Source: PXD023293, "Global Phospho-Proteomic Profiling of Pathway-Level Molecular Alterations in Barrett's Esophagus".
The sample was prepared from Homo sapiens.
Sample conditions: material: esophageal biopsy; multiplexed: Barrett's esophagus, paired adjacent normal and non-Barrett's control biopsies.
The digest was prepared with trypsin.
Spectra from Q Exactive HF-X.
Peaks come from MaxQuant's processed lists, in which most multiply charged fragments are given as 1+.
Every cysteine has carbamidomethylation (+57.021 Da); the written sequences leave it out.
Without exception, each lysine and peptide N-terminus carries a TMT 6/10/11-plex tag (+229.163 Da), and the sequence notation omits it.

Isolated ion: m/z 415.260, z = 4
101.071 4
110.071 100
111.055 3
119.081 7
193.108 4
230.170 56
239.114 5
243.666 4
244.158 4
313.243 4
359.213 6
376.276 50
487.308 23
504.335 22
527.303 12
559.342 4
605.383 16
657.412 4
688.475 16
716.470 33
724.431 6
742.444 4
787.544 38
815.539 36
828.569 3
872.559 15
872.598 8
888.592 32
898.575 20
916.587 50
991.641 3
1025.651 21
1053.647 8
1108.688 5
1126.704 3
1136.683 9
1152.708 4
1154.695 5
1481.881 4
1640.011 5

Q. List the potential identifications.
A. EKVTHTQK
How sure: 0.99

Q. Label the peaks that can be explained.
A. [(101.071, "imm(Q)"), (110.071, "imm(H)"), (230.170, "cleaved tag"), (239.114, "TH internal"), (244.158, "y2-NH3++"), (359.213, "b1"), (376.276, "y1"), (487.308, "y2-NH3"), (504.335, "y2"), (605.383, "y3"), (688.475, "a2"), (716.470, "b2"), (724.431, "y4-H2O"), (742.444, "y4"), (787.544, "a3"), (815.539, "b3"), (888.592, "a4"), (898.575, "b4-H2O"), (916.587, "b4"), (1025.651, "a5"), (1053.647, "b5"), (1126.704, "a6"), (1136.683, "b6-H2O"), (1154.695, "b6")]

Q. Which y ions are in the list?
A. y1, y2, y3 and y4.